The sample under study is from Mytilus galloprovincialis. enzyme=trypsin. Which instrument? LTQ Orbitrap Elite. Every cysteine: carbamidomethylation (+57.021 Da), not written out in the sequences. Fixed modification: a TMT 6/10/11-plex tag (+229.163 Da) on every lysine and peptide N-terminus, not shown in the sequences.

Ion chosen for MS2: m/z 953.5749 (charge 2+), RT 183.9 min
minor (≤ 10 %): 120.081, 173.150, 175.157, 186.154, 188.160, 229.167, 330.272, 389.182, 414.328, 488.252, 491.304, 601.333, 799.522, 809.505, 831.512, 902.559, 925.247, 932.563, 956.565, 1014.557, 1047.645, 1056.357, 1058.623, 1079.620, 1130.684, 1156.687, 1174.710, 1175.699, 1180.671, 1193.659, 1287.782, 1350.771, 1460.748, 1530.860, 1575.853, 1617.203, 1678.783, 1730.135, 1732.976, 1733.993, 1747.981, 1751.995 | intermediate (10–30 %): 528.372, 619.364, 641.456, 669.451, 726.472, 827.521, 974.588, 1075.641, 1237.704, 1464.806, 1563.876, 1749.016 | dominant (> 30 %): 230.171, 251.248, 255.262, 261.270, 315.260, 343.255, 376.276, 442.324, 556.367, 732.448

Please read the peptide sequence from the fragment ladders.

The precursor sits at m/z 953.5749 with charge 2+, so the neutral mass is 1905.135 Da.

The y ladder begins at 19.018 (water plus a proton) and is read from the C-terminus:
y1 376.276: +357.258 = K(+229.16)
y2 491.304: +115.028 = D
y3 619.364: +128.060 = Q
y4 732.448: +113.084 = L/I
y5 831.512: +99.064 = V
y6 932.563: +101.051 = T
y7 1079.620: +147.057 = F
y8 1180.671: +101.051 = T
y9 1237.704: +57.033 = G
y10 1350.771: +113.067 = L/I
y12 1563.876: +213.105 = maybe G + R, or N + V; order not shown
The gap from the last y ion to the whole peptide (MH+) is 342.27, which corresponds to L/I with the terminal +229.16

Here is the b series, read from the N-terminus and starting from a proton (1.007):
b1 343.255: +342.248 = L/I with the terminal +229.16
b2 442.324: +99.069 = V
b3 556.367: +114.043 = N
b4 669.451: +113.084 = L/I
b5 726.472: +57.021 = G
b6 827.521: +101.049 = T
b7 974.588: +147.067 = F
b8 1075.641: +101.053 = T
b9 1174.710: +99.069 = V
b10 1287.782: +113.072 = L/I
b12 1530.860: +243.078 = maybe D + Q, or E + N; order not shown
MH+ less water exceeds the last b ion by 357.27, corresponding to K(+229.16)

Assigned peptide LVNIGTFTVLQDK, theoretical mass 1905.134 Da. The steps do not tell L from I, so the letters chosen there are not shown by the ladders.

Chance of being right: 99%
Annotation: 120.081 immonium F, 230.171 whole tag, 315.260 a1, 343.255 b1, 376.276 y1, 414.328 a2, 442.324 b2, 491.304 y2, 528.372 a3, 556.367 b3, 619.364 y3, 641.456 a4, 669.451 b4, 726.472 b5, 732.448 y4, 799.522 a6, 809.505 b6-H2O, 827.521 b6, 831.512 y5, 932.563 y6, 956.565 b7-H2O, 974.588 b7, 1047.645 a8, 1058.623 b8-NH3, 1075.641 b8, 1079.620 y7, 1156.687 b9-H2O, 1174.710 b9, 1180.671 y8, 1237.704 y9, 1287.782 b10, 1350.771 y10, 1530.860 b12, 1563.876 y12